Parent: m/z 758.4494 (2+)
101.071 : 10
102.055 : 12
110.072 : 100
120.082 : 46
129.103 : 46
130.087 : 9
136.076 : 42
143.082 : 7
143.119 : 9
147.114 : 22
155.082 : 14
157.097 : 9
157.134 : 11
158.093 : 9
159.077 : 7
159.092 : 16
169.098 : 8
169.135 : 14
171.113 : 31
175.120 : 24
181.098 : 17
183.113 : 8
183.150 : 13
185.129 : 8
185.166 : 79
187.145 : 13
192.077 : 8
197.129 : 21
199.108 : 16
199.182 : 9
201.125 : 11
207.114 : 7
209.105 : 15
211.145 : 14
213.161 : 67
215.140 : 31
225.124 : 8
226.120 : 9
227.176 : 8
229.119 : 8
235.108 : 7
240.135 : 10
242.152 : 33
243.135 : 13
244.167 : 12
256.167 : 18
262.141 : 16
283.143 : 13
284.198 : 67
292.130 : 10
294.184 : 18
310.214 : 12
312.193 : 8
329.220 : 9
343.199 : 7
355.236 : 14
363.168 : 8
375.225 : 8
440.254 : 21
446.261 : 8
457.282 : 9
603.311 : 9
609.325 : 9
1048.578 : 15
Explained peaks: y1 (147.11) | y2 (262.14) | y3 (375.23) | y4 (446.26) | y5 (609.33) | y9 (1048.58) | b2 (213.16) | b3 (284.20) | b4 (355.24) | y1-H2O (129.10) | y1-NH3 (130.09) | a2 (185.17) | int. VAA (242.15) | int. AAL (256.17) | int. LPT-H2O (294.18) | int. LPT (312.19) | int. TIQ (343.20) | int. QYA (363.17) | int. PTIQ (440.25) | imm. Q (101.07) | imm. Y (136.08)
Likeliest peptide: IVAALPTIQYALDK
ID confidence: very high
PTMs: none
Elemental formula: C71H118N16O20
Calculated monoisotopic mass: 1514.8708 Da
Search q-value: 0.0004
From protein: Phosphoglycerate kinase (CLF_107996, G7YHG7)
Residues: 39-52
Species: Clonorchis sinensis

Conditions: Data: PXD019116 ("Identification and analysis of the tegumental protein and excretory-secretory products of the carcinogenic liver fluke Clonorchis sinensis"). Species in the dataset: Rattus norvegicus and Clonorchis sinensis. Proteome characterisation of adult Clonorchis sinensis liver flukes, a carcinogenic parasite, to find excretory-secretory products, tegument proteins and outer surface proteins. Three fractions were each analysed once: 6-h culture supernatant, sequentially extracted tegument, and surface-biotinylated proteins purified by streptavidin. The sample: time: adult stage. Proteins were digested with trypsin. MS instrument: LTQ Orbitrap Elite.